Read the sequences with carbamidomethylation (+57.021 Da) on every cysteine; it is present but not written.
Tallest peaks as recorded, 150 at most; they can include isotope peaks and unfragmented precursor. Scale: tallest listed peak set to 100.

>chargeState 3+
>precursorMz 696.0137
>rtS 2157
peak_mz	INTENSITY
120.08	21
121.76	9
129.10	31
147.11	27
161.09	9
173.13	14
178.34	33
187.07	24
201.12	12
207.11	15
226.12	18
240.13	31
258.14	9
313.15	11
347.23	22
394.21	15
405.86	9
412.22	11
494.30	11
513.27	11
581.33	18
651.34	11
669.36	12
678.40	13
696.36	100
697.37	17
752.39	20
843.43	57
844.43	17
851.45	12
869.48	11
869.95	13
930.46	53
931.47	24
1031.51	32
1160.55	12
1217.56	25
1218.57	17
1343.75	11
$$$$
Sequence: EKPQSVTVGETSFDSFTVK 0.99
Modifications: none
Elemental formula: C92H144N22O33
Error: -3.5 ppm
Cleavages seen: 11 of 18
Residues whose order the peaks leave open: E1-K2, P3-V6, T7-V8, F13-D14, T17-V18
Assigned peaks:
* 147.11 = y1
* 347.23 = y3
* 494.30 = y4
* 581.33 = y5
* 843.43 = y7
* 930.46 = y8
* 1031.51 = y9
* 1160.55 = y10
* 1217.56 = y11
* 258.14 = b2
* 669.36 = b6
* 869.48 = b8
* 129.10 = y1-H2O
* 240.13 = b2-H2O
* 651.34 = b6-H2O
* 752.39 = b7-H2O
* 851.45 = b8-H2O
* 173.13 = internal-VT-CO
* 187.07 = internal-GE
* 201.12 = internal-VT
* 226.12 = internal-PQ
* 313.15 = internal-PQS
* 412.22 = internal-PQSV
* 513.27 = internal-PQSVT
* 120.08 = Imm-F
* 844.43 = y7 isotope
* 931.47 = y8 isotope
* 1218.57 = y11 isotope

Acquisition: The specimen is from Arabidopsis thaliana. Digestion was done with trypsin. MS2 spectra: HCD, acquired on Orbitrap Fusion Lumos.